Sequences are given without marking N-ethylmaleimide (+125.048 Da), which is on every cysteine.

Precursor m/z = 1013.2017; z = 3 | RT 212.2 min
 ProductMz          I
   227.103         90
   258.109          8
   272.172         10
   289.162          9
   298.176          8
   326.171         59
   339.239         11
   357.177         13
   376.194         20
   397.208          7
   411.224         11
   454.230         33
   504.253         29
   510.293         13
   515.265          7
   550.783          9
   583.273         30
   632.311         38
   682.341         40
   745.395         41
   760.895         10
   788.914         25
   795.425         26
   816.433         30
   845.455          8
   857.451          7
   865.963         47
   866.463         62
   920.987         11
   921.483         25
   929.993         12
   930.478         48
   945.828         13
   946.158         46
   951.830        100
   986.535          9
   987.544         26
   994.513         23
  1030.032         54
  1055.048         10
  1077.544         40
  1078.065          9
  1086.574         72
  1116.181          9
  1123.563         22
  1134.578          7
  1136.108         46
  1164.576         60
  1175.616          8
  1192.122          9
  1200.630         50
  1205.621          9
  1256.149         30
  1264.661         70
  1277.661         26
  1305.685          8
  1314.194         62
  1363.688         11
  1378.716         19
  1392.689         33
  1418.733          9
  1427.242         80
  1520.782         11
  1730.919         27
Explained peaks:
y2	289.162
y3	376.194
y4	504.253
y5	632.311
y6	745.395
y7	816.433
y8	930.478
y9	1077.544
y10	1164.576
y11	1277.661
y12	1392.689
y13	1520.782
y13 2+	760.895
y15	1730.919
y15 2+	865.963
y16 2+	929.993
y17 2+	994.513
y18 2+	1030.032
y19 2+	1086.574
y20 2+	1136.108
y21 2+	1200.630
y22 2+	1264.661
y23 2+	1314.194
y24 2+	1378.716
y25 2+	1427.242
y25 3+	951.830
b4	411.224
b5	510.293
b8	866.463
y15-NH3 2+	857.451
y16-H2O 2+	920.987
y16-NH3 2+	921.483
y19-NH3 2+	1078.065
y21-NH3 2+	1192.122
y22-NH3 2+	1256.149
y23-NH3 2+	1305.685
y25-NH3 2+	1418.733
int PE	227.103
int QE	258.109
int PEV	326.171
int PLK	339.239
int EVQ	357.177
int PEVQ	454.230
int PEVQE	583.273
int PEVQEV	682.341
Match: ALPEVQEVLAEQPLKDLSFNALQQSNR
Posterior probability: 0.99
Lower-ranked matches: nothing close
Chemical formula: C133H217N37O44; Explained intensity: 85%; Bonds covered: 23 of 26; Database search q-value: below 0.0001; From protein: Methionine--tRNA ligase, cytoplasmic (MetRS, A1ZBE9); Protein positions: 163-189

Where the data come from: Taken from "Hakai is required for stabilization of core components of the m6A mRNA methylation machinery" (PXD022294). Material from Drosophila melanogaster was analysed. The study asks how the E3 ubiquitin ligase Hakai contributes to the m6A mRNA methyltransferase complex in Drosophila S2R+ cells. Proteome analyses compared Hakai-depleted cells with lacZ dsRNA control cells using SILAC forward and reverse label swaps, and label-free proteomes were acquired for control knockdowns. Sample details: strain: S2R+; material: cells; genotype: control knockdown (lacZ dsRNA). Proteins were subjected to digestion with trypsin. Run on Q Exactive Plus, fragmented with HCD.